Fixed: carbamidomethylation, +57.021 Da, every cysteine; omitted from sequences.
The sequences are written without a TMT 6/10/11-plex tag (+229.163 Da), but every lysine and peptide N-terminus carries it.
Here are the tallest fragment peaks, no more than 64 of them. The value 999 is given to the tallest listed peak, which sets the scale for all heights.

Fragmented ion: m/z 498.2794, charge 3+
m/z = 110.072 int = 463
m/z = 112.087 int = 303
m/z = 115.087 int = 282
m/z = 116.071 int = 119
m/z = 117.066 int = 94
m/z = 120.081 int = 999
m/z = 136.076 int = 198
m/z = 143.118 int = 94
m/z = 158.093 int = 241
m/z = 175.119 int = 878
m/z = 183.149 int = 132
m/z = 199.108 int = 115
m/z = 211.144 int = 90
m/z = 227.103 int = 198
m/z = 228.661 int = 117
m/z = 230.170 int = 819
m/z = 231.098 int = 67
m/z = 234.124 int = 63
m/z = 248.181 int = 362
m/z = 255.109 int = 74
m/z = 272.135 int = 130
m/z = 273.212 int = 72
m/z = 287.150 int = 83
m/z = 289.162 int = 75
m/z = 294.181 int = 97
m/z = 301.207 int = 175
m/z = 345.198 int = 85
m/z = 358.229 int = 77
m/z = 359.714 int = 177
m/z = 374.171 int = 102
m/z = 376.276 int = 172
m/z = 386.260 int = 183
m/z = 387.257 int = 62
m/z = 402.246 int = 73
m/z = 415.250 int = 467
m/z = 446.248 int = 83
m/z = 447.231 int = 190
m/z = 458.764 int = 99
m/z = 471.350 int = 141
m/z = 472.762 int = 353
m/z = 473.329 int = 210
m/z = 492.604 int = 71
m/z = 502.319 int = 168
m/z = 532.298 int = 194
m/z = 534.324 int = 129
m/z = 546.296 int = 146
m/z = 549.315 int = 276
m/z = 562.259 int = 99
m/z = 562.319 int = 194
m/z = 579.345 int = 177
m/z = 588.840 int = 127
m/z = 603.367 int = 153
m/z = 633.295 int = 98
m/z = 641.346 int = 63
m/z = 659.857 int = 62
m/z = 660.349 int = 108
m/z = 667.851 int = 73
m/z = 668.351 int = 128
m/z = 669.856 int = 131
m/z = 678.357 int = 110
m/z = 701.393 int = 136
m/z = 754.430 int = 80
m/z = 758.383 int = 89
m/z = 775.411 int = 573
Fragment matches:
- y1 +R, 175.119
- y2 +N, 289.162
- y3 +L, 402.246
- y4 +F, 549.315
- y5 +E, 678.357
- y6 +P, 775.411
- b1 +A, 301.207
- b2 +N, 415.250
- b3 +F, 562.319
- b4 2+ +R, 359.714
- b6 2+ +PE, 472.762
- b7 2+ +F, 546.296
- b9 2+ +LN, 659.857
- y1-NH3, 158.093
- y2-NH3, 272.135
- y5-H2O, 660.349
- y6-NH3, 758.383
- b4-NH3, 701.393
- a1, 273.212
- a2, 387.257
- a3, 534.324
- p-NH3 3+, 492.604
- int(PE-CO), 199.108
- int(PE), 227.103
- int(PEF), 374.171
- imm. R-NH3, 112.087
- imm. F, 120.081
- tag ion, 230.170
Assignment: ANFRPEFLNR [firm, 99%]
Chemical formula: C65[13C]4H106N19[15N]O17
Calculated mass: 1491.8149 Da
Error: +1.0 ppm
Intensity explained: 58%
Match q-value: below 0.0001

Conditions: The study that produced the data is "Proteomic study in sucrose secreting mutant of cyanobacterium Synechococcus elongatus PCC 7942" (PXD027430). Biological source: Synechococcus elongatus PCC 7942 = FACHB-805. Sample conditions: strain: PCC 7942. The proteins had been digested by trypsin. Data acquired on Q Exactive HF.